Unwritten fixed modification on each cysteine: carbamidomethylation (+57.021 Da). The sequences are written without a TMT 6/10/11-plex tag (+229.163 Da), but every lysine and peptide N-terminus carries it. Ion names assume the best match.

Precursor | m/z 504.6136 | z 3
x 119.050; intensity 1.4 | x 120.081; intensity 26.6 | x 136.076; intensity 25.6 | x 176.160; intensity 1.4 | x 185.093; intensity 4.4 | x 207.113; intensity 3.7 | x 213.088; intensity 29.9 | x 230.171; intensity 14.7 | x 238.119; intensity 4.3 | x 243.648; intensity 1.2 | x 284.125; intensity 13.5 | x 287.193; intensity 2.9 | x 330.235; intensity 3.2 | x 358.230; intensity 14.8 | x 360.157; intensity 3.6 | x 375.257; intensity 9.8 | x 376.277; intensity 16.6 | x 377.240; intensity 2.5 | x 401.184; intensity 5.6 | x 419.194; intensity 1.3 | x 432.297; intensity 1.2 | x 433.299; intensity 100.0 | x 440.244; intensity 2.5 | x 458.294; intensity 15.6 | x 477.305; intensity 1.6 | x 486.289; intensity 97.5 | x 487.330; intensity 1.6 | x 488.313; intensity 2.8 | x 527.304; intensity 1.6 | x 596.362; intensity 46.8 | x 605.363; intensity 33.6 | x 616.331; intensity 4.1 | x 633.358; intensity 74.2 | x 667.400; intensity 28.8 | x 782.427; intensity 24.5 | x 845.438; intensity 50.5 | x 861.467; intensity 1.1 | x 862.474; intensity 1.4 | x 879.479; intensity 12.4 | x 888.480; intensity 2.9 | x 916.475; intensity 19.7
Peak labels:
| m/z | ion |
|---|---|
| 376.277 | y1 |
| 433.299 | y2 |
| 596.362 | y3 |
| 667.400 | y4 |
| 782.427 | y5 |
| 879.479 | y6 |
| 440.244 | y6^2 |
| 287.193 | b1 |
| 358.230 | b2 |
| 486.289 | b3 |
| 633.358 | b4 |
| 845.438 | b6 |
| 916.475 | b7 |
| 861.467 | y6-H2O |
| 616.331 | b4-NH3 |
| 330.235 | a2 |
| 458.294 | a3 |
| 605.363 | a4 |
| 888.480 | a7 |
| 185.093 | int PD-CO |
| 213.088 | int PD |
| 284.125 | int PDA |
| 360.157 | int FPD |
| 120.081 | immonium F |
| 136.076 | immonium Y |
| 230.171 | whole tag |
Matches:
#1 GAQFPDAYGK (prob. 99%)
Error: +0.3 ppm
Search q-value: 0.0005
Source protein: Transmembrane protein 256 (Tmem256, Q5F285)
Protein's organism: Mus musculus
Residues whose order the peaks leave open: none

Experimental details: Source organism: Mus musculus. Experimental condition: strain: C57BL/6J background; material: liver; tmt channels: wild type and ob/ob mouse livers. Protease: trypsin. Instrument of acquisition: Orbitrap Fusion Lumos. Fragment m/z values are singly charged equivalents where a charge could be assigned, and as recorded otherwise.